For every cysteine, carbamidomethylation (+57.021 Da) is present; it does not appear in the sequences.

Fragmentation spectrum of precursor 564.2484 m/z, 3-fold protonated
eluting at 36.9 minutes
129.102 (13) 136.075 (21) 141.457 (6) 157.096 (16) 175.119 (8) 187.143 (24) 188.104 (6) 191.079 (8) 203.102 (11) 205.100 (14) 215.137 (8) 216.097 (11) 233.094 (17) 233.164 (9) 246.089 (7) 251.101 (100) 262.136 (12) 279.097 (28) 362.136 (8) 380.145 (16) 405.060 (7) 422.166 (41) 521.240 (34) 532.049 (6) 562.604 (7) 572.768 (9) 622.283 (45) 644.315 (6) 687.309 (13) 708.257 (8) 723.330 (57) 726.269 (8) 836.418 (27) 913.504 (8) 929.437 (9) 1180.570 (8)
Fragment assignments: 262.14 y2, 422.17 y3, 521.24 y4, 622.28 y5, 723.33 y6, 836.42 y7, 1180.57 y10, 279.10 b2, 380.15 b3, 726.27 b6, 129.10 y1-H2O, 362.14 b3-H2O, 708.26 b6-H2O, 251.10 a2, 187.14 LT-CO internal, 188.10 NT-CO internal, 203.10 TT internal, 205.10 TM-CO internal, 215.14 LT internal, 216.10 NT internal, 233.09 TM internal, 246.09 MN internal, 136.08 imm. Y
Assignment: DYTMNTELTTVCDK
P(correct): 99%
Modifications: only the fixed ones
Elemental formula: C69H111N17O28S2
Calculated monoisotopic mass: 1689.7226 Da
Precursor error: +0.5 ppm
Intensity explained: 82%
Backbone bonds with an ion: 10 of 13
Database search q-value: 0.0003
Protein: Vitellogenin-2 (vit-2, P05690)
Measured neutral mass: 1689.723 Da
Residues the ladder does not order: D1-Y2, N5-T6, D13-K14

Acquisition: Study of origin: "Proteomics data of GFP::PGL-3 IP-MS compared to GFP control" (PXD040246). Sample source (organism): Caenorhabditis elegans. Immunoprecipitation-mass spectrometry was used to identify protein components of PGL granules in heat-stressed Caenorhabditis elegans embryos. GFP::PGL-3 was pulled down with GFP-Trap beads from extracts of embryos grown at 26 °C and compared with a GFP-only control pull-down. Experimental condition: material: embryos; treatment: heat stress (26 °C); extract: GFP-Trap immunoprecipitation. The digesting enzyme was trypsin. Run on Orbitrap Exploris 480, fragmented with HCD.